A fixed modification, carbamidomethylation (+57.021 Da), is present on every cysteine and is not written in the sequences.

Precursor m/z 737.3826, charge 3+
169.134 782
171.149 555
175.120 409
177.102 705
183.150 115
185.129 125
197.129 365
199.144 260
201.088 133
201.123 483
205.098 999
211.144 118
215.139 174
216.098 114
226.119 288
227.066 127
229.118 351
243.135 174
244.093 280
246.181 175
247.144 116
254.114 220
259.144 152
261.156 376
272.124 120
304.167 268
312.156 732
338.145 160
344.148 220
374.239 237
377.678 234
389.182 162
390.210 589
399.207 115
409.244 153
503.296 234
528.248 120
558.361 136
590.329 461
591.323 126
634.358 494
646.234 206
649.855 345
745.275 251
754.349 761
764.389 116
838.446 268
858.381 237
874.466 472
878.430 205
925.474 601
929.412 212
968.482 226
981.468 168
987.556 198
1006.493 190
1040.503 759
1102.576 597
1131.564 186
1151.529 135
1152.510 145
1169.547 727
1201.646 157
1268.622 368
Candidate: VVTTFGSHLSSLNLPEEHSR
Probability correct: 90%
Other candidates: n/a
Modified residues: none | Molecular formula: C96H152N28O32 | Precursor mass error: +6.0 ppm | Share of listed intensity explained: 16% | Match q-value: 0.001 | From protein: Nucleoporin ndc-1 (npp-22, Q8I4N3) | Residues: 558-577
Peak labels: 171.15 -> a2, 175.12 -> y1, 199.14 -> b2, 377.68 -> y6^2+, 399.21 -> y3, 528.25 -> y4, 754.35 -> y6, 981.47 -> y8, 1006.49 -> y18^2+, 1268.62 -> y11

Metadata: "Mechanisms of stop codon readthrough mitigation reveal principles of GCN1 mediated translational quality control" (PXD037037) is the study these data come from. The study covers Caenorhabditis elegans and Homo sapiens. Protease: trypsin. The peptide ions were fragmented by HCD; the mass spectrometer was Q Exactive HF.